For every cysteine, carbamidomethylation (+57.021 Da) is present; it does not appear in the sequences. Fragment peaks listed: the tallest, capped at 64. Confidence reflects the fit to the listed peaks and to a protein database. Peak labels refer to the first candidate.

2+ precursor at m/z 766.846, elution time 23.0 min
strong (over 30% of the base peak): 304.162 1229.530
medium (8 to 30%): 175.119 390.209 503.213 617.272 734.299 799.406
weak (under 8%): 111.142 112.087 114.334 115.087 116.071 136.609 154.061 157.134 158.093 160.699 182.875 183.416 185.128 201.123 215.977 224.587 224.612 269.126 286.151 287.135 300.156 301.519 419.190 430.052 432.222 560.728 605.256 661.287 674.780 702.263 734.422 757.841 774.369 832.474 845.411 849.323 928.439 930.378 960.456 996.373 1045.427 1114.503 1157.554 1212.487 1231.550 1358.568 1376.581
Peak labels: 175.12 y1 +R, 304.16 y2 +E, 419.19 y3 +D, 605.26 y5 +GE, 734.30 y6 +E, 849.32 y7 +D, 503.21 y8++ +R, 560.73 y9++ +D, 617.27 y10++ +L, 674.78 y11++ +D, 185.13 b2 +IA, 300.16 b3 +D, 799.41 b7, 928.44 b8 +E, 1114.50 b10 +GE, 1229.53 b11 +D, 1358.57 b12 +E, 158.09 y1-NH3, 286.15 y2-H2O, 287.14 y2-NH3, 157.13 a2, 757.84 parent-H2O++, 112.09 imm(R-NH3)
Sequences that fit:
* IADLDRDEGEDER (confidence 99%)
Modified residues: none
Cleavages seen: 10 of 12
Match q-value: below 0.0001
Precursor neutral mass: 1531.677 Da
Residues the ladder does not order: I1-A2, G9-E10

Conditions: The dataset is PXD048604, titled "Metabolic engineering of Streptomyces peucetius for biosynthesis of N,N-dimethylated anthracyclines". The sample was obtained from Streptomyces peucetius subsp. caesius. Cleavage enzyme: trypsin. The mass spectrometer used was Q Exactive HF, with HCD as the fragmentation method.